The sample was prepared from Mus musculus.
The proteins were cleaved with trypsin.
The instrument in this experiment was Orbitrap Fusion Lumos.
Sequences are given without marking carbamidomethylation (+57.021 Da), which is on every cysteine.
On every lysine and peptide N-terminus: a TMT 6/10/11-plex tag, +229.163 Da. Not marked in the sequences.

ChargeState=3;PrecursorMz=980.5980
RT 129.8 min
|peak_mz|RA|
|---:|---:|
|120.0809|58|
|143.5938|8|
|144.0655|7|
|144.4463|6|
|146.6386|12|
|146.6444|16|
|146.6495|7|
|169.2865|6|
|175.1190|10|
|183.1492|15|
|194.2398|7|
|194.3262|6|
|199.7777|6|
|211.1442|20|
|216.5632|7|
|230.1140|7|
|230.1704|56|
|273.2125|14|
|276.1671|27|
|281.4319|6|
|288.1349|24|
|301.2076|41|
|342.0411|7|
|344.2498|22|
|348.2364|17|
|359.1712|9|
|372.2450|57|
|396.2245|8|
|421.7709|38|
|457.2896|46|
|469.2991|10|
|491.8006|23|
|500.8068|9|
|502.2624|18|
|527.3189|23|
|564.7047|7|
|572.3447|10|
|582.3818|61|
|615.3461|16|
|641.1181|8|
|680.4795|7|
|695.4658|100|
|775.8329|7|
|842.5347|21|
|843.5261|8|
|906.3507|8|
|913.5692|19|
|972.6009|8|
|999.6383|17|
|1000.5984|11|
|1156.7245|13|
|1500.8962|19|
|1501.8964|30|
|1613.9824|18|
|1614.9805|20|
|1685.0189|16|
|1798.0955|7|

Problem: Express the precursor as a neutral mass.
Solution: It comes to 2938.772 Da, via (m/z − 1.00728) × 3.

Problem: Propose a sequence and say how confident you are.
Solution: AAPILFASAALALGSSLALKLPETR 99%

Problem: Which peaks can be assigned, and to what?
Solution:
- immonium F, 120.08
- y1, 175.12
- int. PI-CO, 183.15
- int. PI, 211.14
- int. ASA, 230.11
- cleaved tag, 230.17
- a1, 273.21
- y2, 276.17
- b1, 301.21
- a2, 344.25
- b2, 372.25
- b3, 469.30
- y4, 502.26
- b4, 582.38
- y5, 615.35
- b5, 695.47
- b6, 842.53
- b7, 913.57
- y6, 972.60
- b8, 1000.60
- y8, 1156.72
- y12, 1500.90
- y12 isotope, 1501.90
- y13, 1613.98
- y13 isotope, 1614.98
- y14, 1685.02
- y15, 1798.10

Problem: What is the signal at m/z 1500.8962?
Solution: That peak, m/z 1500.8962, is y12: the last 12 residues (GSSLALKLPETR), charge 1+.